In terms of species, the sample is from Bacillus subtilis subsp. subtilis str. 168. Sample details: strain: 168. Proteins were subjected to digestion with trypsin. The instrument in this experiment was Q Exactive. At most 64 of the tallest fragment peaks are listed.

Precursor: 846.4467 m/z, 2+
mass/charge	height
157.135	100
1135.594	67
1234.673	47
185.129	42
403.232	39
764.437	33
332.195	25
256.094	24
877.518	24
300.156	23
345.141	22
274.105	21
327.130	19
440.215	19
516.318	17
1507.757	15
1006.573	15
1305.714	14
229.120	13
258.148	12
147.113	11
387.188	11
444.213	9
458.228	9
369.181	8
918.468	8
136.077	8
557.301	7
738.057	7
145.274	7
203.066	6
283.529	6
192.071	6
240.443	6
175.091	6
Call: AIDSAVEELTFIAGQK (confidence 99%)
Molecular formula: C75H122N18O26 | Theoretical neutral mass: 1690.8778 Da | Error: +0.6 ppm | Cleavages seen: 12 of 15 | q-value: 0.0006 | From protein: Large ribosomal subunit protein uL5 (rplE, P12877) | Residues: 49-64 | Organism: Bacillus subtilis | Neutral mass: 1690.879 Da | Order not shown by the fragments: A1-I2, T10-F11, G14-Q15
Fragment ions:
* 147.113 = y1
* 157.135 = a2
* 185.129 = b2
* 203.066 = internal DS
* 229.120 = internal ID
* 256.094 = internal DSA-H2O
* 258.148 = y2-NH3
* 274.105 = internal DSA
* 300.156 = b3
* 332.195 = y3
* 369.181 = b4-H2O
* 387.188 = b4
* 403.232 = y4
* 440.215 = b5-H2O
* 458.228 = b5
* 516.318 = y5
* 557.301 = b6
* 764.437 = y7
* 877.518 = y8
* 1006.573 = y9
* 1135.594 = y10
* 1234.673 = y11
* 1305.714 = y12
* 1507.757 = y14